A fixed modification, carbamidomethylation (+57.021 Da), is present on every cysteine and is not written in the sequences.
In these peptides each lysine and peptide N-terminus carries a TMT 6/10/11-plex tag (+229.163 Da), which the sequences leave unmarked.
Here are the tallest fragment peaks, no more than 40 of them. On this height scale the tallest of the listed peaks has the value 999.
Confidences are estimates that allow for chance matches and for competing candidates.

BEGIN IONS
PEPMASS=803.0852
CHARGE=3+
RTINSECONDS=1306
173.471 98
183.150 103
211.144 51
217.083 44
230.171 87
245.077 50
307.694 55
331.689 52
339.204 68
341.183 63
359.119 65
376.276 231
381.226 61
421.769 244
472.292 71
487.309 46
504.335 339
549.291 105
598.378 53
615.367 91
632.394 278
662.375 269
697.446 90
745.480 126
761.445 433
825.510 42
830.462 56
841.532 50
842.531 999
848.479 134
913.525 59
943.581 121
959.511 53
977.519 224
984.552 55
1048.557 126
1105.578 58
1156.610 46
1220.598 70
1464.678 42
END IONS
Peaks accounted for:
y1: 376.276
y2: 504.335
y3: 632.394
y4: 745.480
y5: 842.531
y5++: 421.769
y6: 943.581
y6++: 472.292
b3: 549.291
b4: 662.375
b5: 761.445
b6: 848.479
b7: 977.519
b8: 1048.557
b9: 1105.578
b10: 1220.598
b12: 1464.678
y2-NH3: 487.309
y3-NH3: 615.367
y5-NH3: 825.510
b4-CH4SO: 598.378
b5-CH4SO: 697.446
b6-H2O: 830.462
b7-CH4SO: 913.525
b7-H2O: 959.511
b8-CH4SO: 984.552
b10-CH4SO: 1156.610
internal-PL-CO: 183.150
internal-PL: 211.144
internal-SE: 217.083
internal-DE: 245.077
internal-PLQ: 339.204
internal-AGDD: 359.119
cleaved tag: 230.171
Candidate peptides:
1. TM(ox)ALVSEAGDDETPLQQK (confidence 99%)
Modified residues: oxidation on M2
Elemental formula: C96[13C]8H173N23[15N]2O37S
Monoisotopic mass: 2406.2354 Da
Mass error: -0.7 ppm
Explained intensity: 93%
From protein: Calcium-transporting ATPase (CHLRE_09g388850v5, A0A2K3DDM4)
Protein positions: 263-280
Measured neutral mass: 2406.234 Da
Order not shown by the fragments: T1-A3, D11-E12

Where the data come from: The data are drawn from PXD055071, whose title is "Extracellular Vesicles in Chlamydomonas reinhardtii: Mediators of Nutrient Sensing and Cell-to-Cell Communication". Species sampled: Chlamydomonas reinhardtii. Experimental condition: material: extracellular vesicles from culture medium. The peptides result from digestion with trypsin. Which instrument and fragmentation? Orbitrap Fusion and HCD.